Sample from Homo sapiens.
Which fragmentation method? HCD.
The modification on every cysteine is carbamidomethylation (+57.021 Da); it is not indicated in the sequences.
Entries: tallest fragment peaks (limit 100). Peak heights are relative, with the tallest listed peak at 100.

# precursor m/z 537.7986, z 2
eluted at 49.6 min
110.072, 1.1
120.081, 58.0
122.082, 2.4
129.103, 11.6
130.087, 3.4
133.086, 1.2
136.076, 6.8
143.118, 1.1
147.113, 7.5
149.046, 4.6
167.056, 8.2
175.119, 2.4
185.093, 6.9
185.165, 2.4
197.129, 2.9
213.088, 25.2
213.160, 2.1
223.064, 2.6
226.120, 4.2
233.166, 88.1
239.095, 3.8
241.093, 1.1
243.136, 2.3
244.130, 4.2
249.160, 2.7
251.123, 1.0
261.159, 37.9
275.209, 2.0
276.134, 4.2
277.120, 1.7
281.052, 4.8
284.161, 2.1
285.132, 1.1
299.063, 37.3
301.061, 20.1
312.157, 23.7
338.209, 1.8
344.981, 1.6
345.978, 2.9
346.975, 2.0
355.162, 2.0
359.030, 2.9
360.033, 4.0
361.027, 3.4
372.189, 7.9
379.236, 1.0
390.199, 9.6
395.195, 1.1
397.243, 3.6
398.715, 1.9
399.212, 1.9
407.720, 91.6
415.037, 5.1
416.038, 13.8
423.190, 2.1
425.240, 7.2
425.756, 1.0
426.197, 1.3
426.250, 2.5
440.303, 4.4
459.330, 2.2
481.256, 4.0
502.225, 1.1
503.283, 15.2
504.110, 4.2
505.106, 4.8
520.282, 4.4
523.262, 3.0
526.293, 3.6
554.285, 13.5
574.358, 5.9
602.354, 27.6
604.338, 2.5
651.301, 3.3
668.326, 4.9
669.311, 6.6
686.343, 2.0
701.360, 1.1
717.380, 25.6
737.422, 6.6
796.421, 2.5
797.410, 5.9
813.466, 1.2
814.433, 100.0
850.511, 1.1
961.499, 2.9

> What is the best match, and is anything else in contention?
LFPDVLENK
Match probability: 0.99
Competing matches: n/a

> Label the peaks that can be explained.
imm. F	120.081
y1-H2O	129.103
y1-NH3	130.087
y1	147.113
int(PD-CO)	185.093
int(VL-CO)	185.165
int(PD)	213.088
int(VL)	213.160
a2	233.166
int(LE)	243.136
y2-NH3	244.130
b2	261.159
int(PDV)	312.157
y3-H2O	372.189
y3	390.199
y7-H2O++	398.715
y7-NH3++	399.212
y7++	407.720
int(PDVL)	425.240
y8++	481.256
y4	503.283
int(PDVLE)	554.285
y5	602.354
int(PDVLEN)	668.326
y6	717.380
b7-H2O	796.421
y7-NH3	797.410
b7	814.433
y8	961.499